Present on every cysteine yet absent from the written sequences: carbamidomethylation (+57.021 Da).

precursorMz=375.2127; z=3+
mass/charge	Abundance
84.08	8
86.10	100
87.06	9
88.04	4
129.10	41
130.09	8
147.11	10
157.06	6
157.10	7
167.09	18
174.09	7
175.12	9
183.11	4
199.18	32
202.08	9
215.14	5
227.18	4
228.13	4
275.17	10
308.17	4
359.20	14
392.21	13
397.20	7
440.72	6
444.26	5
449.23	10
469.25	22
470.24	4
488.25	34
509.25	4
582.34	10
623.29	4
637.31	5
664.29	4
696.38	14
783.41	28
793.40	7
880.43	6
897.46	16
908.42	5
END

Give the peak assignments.
147.11  y1 +K
783.41  y6
392.21  y6 2+
897.46  y7 +N
449.23  y7 2+
227.18  b2 +II
129.10  y1-H2O
130.09  y1-NH3
880.43  y7-NH3
440.72  y7-NH3 2+
199.18  a2
228.13  int(IN)
84.08  imm K-NH3
86.10  imm L/I
87.06  imm N

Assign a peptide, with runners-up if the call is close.
IINM(+15.99)INVYK
Probability: 98%

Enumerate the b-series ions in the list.
b2.

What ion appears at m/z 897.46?
That's y7 at m/z 897.46, in other words the last 7 residues (NMINVYK), charge 1+.